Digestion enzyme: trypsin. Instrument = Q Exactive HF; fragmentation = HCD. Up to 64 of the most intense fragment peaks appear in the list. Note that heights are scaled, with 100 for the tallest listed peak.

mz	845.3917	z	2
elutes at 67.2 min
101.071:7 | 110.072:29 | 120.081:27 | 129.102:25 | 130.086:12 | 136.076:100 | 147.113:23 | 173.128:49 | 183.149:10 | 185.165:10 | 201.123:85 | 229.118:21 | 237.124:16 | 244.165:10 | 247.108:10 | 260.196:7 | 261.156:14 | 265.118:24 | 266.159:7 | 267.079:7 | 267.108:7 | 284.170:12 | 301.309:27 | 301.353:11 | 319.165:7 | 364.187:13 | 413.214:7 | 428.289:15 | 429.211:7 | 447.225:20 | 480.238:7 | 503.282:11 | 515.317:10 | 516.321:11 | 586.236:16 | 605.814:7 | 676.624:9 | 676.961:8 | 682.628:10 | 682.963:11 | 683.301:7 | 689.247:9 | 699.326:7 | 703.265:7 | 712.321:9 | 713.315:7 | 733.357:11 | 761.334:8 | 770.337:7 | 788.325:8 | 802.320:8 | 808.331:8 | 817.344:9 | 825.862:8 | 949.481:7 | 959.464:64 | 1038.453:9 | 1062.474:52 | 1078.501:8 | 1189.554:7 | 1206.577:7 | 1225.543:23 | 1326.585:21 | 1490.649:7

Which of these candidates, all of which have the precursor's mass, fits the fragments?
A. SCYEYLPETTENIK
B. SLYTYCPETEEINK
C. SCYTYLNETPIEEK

Candidate B.

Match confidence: 90%
Peak identities:
- y1, 147.113
- y2, 261.156
- y4, 503.282
- y8, 959.464
- y8^2+, 480.238
- y9, 1062.474
- y10, 1225.543
- y11, 1326.585
- b2, 201.123
- b3, 364.187
- y1-18, 129.102
- y1-17, 130.086
- b4-18, 447.225
- a2, 173.128
- YT-28 internal, 237.124
- YT-18 internal, 247.108
- YT internal, 265.118
- YC internal, 267.079
- PETEE internal, 586.236
- Imm-Y, 136.076